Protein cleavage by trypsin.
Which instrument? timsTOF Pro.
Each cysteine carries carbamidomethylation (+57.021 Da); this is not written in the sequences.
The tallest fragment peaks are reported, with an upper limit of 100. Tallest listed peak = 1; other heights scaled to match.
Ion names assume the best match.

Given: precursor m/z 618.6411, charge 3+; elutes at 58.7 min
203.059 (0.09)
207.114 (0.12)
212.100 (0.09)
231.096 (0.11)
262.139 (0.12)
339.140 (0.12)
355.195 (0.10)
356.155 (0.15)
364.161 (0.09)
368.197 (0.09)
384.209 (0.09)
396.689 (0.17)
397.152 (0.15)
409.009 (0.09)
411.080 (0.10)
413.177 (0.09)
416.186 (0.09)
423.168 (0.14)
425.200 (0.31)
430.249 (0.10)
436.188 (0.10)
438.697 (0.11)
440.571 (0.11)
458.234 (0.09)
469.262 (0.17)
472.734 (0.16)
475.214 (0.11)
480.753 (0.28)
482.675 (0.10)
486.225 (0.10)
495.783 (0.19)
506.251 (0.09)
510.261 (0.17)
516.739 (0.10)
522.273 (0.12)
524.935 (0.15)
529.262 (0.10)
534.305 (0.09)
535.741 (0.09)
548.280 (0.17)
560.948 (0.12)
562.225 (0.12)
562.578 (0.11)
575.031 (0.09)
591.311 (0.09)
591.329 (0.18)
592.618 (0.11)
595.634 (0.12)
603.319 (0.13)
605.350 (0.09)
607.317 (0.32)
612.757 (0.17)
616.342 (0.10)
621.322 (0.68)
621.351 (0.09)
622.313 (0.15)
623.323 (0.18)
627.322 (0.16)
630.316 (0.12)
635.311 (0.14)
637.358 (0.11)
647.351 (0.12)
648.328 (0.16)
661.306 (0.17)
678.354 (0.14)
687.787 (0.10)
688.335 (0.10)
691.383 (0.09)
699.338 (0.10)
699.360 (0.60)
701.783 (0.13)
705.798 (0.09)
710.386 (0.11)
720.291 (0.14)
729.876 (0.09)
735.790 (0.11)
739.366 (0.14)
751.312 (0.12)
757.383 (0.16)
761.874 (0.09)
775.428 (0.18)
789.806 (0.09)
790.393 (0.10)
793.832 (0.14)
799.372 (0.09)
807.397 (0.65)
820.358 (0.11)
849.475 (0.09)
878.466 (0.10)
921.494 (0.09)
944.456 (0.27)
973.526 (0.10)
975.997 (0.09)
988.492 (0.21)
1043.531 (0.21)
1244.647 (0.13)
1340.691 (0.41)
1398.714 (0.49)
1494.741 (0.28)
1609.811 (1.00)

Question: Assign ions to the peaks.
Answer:
mz,ion
262.139,y2
355.195,internal-GPSL
356.155,internal-GSPN
425.200,y3
472.734,y7²⁺
475.214,internal-PVYD
506.251,y4-H2O
522.273,y8²⁺
534.305,internal-PSLVH
603.319,y5-H2O
621.322,y5
699.360,y12²⁺
807.397,y6
944.456,y7
1043.531,y8
1340.691,y11
1494.741,y13-NH3

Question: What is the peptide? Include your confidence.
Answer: TGSPNGPSLVHWPVYDK - 0.99

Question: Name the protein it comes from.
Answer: Carboxylic ester hydrolase (A0A8C1XVN8, Cyprinus carpio), residues 494 to 510 (not unique: other genes encoding it, 2).